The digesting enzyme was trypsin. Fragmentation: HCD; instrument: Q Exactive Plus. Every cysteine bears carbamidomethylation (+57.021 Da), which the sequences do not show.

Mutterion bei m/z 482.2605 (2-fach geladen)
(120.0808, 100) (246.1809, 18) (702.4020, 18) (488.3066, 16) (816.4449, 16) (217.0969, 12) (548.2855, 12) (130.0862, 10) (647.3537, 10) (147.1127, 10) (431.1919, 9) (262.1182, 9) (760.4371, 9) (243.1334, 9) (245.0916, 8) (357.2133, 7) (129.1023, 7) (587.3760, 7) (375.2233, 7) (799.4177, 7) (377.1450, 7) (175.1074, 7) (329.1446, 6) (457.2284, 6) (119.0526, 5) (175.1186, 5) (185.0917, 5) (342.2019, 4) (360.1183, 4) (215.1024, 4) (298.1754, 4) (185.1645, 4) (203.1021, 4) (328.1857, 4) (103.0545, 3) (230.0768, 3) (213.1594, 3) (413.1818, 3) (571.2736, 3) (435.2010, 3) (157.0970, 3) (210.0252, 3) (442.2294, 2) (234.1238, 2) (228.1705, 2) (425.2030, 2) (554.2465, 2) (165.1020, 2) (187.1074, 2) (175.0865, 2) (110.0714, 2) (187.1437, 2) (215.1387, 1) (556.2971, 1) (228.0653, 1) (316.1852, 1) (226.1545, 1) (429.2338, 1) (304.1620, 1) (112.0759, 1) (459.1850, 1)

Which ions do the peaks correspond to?
y1 +K = 147.1127 | y2 +V = 246.1809 | y3 +E = 375.2233 | y4 +L = 488.3066 | y5 +V = 587.3760 | y6 +D = 702.4020 | y7 +N = 816.4449 | b2 +FN = 262.1182 | b3 +D = 377.1450 | y1-18 = 129.1023 | y1-17 = 130.0862 | y2-18 = 228.1705 | y3-18 = 357.2133 | y7-17 = 799.4177 | b2-17 = 245.0916 | b3-17 = 360.1183 | b4-17 = 459.1850 | a2 = 234.1238 | VL-28 internal = 185.1645 | DV-28 internal = 187.1074 | VL internal = 213.1594 | DV internal = 215.1024 | LE-28 internal = 215.1387 | ND internal = 230.0768 | LE internal = 243.1334 | DVL internal = 328.1857 | NDV internal = 329.1446 | VLE internal = 342.2019 | NDVL internal = 442.2294 | DVLE internal = 457.2284 | F immonium = 120.0808

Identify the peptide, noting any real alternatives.
FNDVLEVK
Certainty: firm, 99%
Runners-up: nothing close

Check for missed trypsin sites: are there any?
No site was missed.

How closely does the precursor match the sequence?
By calculation the m/z is 482.2609, which means an error of -0.9 ppm.

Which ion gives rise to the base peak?
m/z 120.0808 is identified as F immonium, representing the immonium ion of phenylalanine.